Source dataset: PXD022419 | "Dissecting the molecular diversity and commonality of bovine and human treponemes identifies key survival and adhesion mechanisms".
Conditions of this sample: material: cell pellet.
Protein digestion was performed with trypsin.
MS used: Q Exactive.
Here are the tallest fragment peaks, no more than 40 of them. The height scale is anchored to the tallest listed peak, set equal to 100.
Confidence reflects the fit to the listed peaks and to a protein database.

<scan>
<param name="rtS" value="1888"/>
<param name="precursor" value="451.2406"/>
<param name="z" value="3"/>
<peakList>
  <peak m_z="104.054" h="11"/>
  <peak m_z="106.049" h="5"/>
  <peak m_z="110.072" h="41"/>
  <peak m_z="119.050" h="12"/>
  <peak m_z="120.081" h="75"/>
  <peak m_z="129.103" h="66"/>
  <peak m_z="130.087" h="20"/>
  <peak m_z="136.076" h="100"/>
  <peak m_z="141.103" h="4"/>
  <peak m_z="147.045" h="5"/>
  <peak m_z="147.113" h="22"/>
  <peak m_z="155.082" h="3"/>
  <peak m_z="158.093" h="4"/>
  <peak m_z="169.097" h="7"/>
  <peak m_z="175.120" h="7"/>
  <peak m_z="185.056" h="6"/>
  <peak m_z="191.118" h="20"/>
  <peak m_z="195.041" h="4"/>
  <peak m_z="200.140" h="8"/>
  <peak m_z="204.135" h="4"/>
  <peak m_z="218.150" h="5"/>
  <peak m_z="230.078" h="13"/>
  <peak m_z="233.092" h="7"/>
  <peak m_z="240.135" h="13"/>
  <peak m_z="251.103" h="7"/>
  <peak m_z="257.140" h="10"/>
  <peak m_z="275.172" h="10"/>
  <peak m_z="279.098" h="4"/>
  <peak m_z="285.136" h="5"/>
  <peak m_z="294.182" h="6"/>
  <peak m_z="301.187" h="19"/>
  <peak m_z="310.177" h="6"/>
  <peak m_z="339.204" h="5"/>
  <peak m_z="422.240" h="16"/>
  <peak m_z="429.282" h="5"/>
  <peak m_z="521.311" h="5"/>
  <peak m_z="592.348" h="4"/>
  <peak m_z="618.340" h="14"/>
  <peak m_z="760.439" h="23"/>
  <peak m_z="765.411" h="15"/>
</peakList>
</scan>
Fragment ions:
- y1, 147.113
- y2, 218.150
- y3, 275.172
- y4, 422.240
- y5, 521.311
- y6, 592.348
- y8, 760.439
- b2, 279.098
- y1-H2O, 129.103
- y1-NH3, 130.087
- y2-H2O, 200.140
- a2, 251.103
- int(PA-CO), 141.103
- int(PA), 169.097
- int(DN), 230.078
- int(PAA), 240.135
- int(PAAV), 339.204
- immonium F, 120.081
- immonium Y, 136.076
Call: YDNAKPAAVFGAK
Posterior probability: 99%
Next best: none found
Modifications: none
Formula: C62H94N16O18
Calculated monoisotopic mass: 1350.6932 Da
Error: +5.0 ppm
Intensity explained: 66%
Cleavages seen: 8 of 12
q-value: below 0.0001
Measured neutral mass: 1350.700 Da